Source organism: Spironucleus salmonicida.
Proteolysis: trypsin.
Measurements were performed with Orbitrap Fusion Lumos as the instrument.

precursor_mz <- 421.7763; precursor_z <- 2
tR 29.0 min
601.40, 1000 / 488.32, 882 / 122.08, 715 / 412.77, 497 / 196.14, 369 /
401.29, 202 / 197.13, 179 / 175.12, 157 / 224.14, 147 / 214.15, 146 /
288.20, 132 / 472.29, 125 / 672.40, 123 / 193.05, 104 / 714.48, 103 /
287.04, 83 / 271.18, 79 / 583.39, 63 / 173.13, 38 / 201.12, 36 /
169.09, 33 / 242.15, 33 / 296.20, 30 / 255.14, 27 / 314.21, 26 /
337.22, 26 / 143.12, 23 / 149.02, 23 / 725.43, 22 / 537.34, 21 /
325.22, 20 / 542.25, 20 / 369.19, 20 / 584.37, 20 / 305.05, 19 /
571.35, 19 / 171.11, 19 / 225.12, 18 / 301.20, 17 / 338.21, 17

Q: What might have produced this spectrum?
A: QLLSLIR - 0.99

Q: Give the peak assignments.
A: int(LS-CO) at 173.13, y1 at 175.12, int(LS) at 201.12, a2 at 214.15, b2-H2O at 224.14, b2-NH3 at 225.12, b2 at 242.15, y2-NH3 at 271.18, y2 at 288.20, int(LLS-H2O) at 296.20, y5++ at 301.20, int(LLS) at 314.21, b3-H2O at 337.22, b3-NH3 at 338.21, y3 at 401.29, prec-H2O++ at 412.77, y4 at 488.32, b5-H2O at 537.34, y5-H2O at 583.39, y5-NH3 at 584.37, y5 at 601.40, y6 at 714.48

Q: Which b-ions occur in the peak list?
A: b2.

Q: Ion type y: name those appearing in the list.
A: y1, y2, y3, y4, y5 and y6.